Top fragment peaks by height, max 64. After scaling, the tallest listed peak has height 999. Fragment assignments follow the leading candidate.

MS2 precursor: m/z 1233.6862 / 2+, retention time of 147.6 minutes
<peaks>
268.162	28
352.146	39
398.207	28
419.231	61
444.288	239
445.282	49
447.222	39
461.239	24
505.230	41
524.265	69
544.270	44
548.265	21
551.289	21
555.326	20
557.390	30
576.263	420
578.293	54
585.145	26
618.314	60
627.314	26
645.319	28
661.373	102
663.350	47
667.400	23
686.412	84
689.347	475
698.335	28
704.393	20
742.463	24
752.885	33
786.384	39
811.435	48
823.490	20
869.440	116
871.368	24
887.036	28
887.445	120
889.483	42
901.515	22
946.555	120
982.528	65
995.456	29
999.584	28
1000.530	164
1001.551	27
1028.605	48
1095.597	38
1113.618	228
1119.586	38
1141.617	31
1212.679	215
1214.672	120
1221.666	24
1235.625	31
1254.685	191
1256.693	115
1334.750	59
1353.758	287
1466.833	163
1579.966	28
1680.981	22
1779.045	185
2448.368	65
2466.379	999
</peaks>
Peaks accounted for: 689.347 (b6), 576.263 (b5), 1353.758 (y12), 1113.618 (b10), 1212.679 (b11), 1254.685 (y11), 1000.530 (b9), 1466.833 (y13), 887.445 (b8), 869.440 (b8-H2O), 686.412 (y6), 982.528 (b9-H2O), 1028.605 (y9), 505.230 (DFEL internal), 447.222 (b4), 1095.597 (b10-H2O), 1141.617 (y20^2+), 698.335 (PEQTIE internal), 1680.981 (y15), 548.265 (a5)
Interpretation: IADFELPTIIVPEQTIEIPSIK
Reliability: secure, 99%
Also possible: none found
Elemental formula: C115H188N24O35; Calculated monoisotopic mass: 2465.3669 Da; Error: -3.7 ppm; Share of listed intensity explained: 47%; Cleavages seen: 11 of 21; Protein match: Apolipoprotein B-100 (APOB, P04114); Protein positions: 3847-3868; Protein's organism: Homo sapiens; Observed mass: 2465.358 Da; Residues whose order the peaks leave open: I1-A2, D3-F4, P12-E13, Q14-I16, E17-K22

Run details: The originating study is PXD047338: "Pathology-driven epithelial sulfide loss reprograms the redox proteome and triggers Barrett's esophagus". The sample analysed here came from Homo sapiens. Sample conditions: material: esophageal biopsy. Proteins were proteolysed with trypsin. Run on timsTOF Pro 2.